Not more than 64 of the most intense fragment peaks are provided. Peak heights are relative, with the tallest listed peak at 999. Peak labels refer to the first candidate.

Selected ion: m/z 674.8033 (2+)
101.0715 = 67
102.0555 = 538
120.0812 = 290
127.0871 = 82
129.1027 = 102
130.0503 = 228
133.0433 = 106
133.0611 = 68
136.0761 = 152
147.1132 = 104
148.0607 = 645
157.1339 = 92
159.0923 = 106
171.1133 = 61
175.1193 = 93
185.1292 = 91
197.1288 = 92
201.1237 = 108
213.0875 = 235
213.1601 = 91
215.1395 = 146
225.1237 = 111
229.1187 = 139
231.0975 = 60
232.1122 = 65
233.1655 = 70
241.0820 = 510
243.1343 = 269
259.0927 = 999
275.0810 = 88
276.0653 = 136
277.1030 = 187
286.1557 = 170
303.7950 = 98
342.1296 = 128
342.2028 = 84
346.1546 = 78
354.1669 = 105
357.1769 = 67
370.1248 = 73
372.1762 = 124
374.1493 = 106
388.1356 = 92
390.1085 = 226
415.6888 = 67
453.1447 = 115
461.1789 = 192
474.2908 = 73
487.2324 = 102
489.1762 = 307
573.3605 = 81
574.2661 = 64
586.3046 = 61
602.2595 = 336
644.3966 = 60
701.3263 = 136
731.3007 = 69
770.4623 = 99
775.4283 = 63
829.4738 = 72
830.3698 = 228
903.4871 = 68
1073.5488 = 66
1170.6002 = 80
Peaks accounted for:
m/z 148.0607: y1
m/z 277.1030: y2
m/z 276.0653: b2
m/z 390.1085: b4
m/z 489.1762: b5
m/z 602.2595: b6
m/z 701.3263: b7
m/z 830.3698: b8
m/z 130.0503: y1-H2O
m/z 259.0927: y2-H2O
m/z 388.1356: y3-H2O
m/z 461.1789: a5
m/z 574.2661: a6
m/z 275.0810: internal C(+57.02)GG
m/z 342.2028: internal LVE
m/z 354.1669: internal ELE-H2O
m/z 372.1762: internal ELE
m/z 374.1493: internal C(+57.02)GGV
m/z 102.0555: imm. E
m/z 133.0433: imm. C(cam)
Possible peptides:
1) DC(+57.02)GGVLVELEEE, probability 0.99
Modifications: carbamidomethylation on C2
Molecular formula: C55H89N13O24S
Theoretical neutral mass: 1347.5864 Da
Precursor mass error: +4.2 ppm
Cleavages seen: 8 of 11
Source protein: Methylmalonyl-CoA epimerase, mitochondrial (LOC116306131, A0A6P8J344)
Residues: 174-185

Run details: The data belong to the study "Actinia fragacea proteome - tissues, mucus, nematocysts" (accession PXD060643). The sample was taken from Actinia fragacea. Protease for the digest: trypsin. Instrument used: Q Exactive HF. Fragmentation used: HCD.